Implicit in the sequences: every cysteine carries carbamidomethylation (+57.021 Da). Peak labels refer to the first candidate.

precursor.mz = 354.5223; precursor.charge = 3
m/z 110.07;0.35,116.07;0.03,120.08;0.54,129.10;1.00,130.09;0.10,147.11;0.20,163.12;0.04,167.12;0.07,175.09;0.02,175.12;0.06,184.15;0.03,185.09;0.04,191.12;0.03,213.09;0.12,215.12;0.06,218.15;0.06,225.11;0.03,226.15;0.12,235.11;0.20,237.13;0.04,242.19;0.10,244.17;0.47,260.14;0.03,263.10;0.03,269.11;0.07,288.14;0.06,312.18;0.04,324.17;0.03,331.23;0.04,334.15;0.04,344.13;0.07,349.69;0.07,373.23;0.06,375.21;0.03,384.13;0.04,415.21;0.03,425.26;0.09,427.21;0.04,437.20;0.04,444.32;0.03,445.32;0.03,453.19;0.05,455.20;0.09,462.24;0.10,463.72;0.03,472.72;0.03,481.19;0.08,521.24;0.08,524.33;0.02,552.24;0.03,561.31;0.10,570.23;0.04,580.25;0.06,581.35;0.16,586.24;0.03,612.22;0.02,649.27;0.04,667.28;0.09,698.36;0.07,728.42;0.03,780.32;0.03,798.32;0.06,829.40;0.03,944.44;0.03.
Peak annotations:
| m/z | ion |
|---|---|
| 175.12 | y1+ +R |
| 312.18 | y2+ +H |
| 425.26 | y3+ +L |
| 524.33 | y4+ +V |
| 581.35 | y5+ +G |
| 728.42 | y6+ +F |
| 191.12 | a2+ |
| 110.07 | Imm-H |
| 120.08 | Imm-F |
Likeliest peptide: FADFGVLHR (99%)
Elemental formula: C50H72N14O12
Theoretical neutral mass: 1060.5454 Da
Explained intensity: 23%
Protein's organism: Mus musculus
Order not shown by the fragments: F1-D3
Apparently also in the isolation window: LKMPDMHVSMPK (4+), giving y1+ 147.11, b2+ 242.19, y2+ 244.17, b3+ 373.23, y3+ 375.21, y4+ 462.24, y5+ 561.31, y6+ 698.36, y8+ 944.44

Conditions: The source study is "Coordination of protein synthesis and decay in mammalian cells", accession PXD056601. Taxonomy: Mus musculus. The peptides come from proteins digested with trypsin. Measured on Orbitrap Exploris 480 (HCD).